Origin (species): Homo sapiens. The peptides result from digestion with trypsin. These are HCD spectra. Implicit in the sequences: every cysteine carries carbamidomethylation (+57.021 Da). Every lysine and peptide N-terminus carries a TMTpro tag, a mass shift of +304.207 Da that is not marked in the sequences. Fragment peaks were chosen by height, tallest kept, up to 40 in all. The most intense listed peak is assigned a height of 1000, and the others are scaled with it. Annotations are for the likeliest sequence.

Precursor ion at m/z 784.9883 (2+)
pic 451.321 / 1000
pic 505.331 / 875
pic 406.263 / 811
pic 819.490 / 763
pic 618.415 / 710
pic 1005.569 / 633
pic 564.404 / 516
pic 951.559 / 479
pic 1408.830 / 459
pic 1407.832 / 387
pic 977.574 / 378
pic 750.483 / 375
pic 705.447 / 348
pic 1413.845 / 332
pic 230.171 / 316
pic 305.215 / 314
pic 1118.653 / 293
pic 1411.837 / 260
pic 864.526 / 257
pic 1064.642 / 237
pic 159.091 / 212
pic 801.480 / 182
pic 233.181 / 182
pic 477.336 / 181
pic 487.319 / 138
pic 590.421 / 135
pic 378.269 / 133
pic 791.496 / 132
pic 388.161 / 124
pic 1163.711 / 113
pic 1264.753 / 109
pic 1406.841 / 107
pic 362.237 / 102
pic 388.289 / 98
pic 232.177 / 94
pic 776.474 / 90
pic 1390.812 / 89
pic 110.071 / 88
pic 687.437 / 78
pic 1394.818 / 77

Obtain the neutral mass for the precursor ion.
It is 1567.962 Da, since (m/z − 1.00728) × 2 gives that value.

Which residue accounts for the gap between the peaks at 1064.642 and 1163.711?
Between the peaks lies a gap of 99.069, matching valine (V), for which the residue mass is 99.068.

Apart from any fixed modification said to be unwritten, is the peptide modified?
No, none to report.

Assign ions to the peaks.
451.321 -> y1 +K, 564.404 -> y2 +I, 750.483 -> y3 +W, 864.526 -> y4 +N, 951.559 -> y5 +S, 1064.642 -> y6 +I, 1163.711 -> y7 +V, 406.263 -> b1 +T, 505.331 -> b2 +V, 618.415 -> b3 +I, 705.447 -> b4 +S, 819.490 -> b5 +N, 1005.569 -> b6 +W, 1118.653 -> b7 +I, 487.319 -> b2-18, 687.437 -> b4-18, 801.480 -> b5-18, 378.269 -> a1, 477.336 -> a2, 590.421 -> a3, 791.496 -> a5, 977.574 -> a6, 776.474 -> parent-17^2, 388.161 -> internal-SNW, 159.091 -> imm W, 305.215 -> intact tag

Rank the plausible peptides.
TVISNWIK - confident, 99%